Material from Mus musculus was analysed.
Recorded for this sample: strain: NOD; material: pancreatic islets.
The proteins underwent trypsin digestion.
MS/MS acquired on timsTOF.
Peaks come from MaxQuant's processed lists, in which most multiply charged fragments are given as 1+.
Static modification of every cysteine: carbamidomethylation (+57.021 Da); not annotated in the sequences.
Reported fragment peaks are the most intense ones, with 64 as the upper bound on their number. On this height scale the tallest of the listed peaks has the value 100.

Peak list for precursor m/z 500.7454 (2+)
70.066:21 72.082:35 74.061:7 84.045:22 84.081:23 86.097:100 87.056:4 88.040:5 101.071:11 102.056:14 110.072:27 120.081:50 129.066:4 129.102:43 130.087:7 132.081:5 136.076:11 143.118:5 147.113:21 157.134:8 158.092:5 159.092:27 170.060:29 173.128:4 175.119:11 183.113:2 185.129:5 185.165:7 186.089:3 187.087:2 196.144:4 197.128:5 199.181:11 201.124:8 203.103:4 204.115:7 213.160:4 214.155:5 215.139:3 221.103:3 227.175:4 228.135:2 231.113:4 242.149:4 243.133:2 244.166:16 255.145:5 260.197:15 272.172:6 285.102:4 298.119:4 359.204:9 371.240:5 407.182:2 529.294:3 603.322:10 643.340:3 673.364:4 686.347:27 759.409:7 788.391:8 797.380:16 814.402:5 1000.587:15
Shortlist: {"WQGEEVPR": "98%"}
Modifications: none
Calculated monoisotopic mass: 999.4774 Da
Intensity explained: 28%
Backbone bonds with an ion: 5 of 7
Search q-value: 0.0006
Organism: Mus musculus
Neutral mass: 999.476 Da
Order taken from the database: G3-E5
Labelled peaks:
mz,ion
70.066,immonium P
72.082,immonium V
84.045,immonium E-H2O
101.071,immonium Q
102.056,immonium E
158.092,y1-NH3
159.092,immonium W
175.119,y1
255.145,y2-NH3
272.172,y2
298.119,b2-NH3
371.240,y3
686.347,y6
797.380,y7-NH3
814.402,y7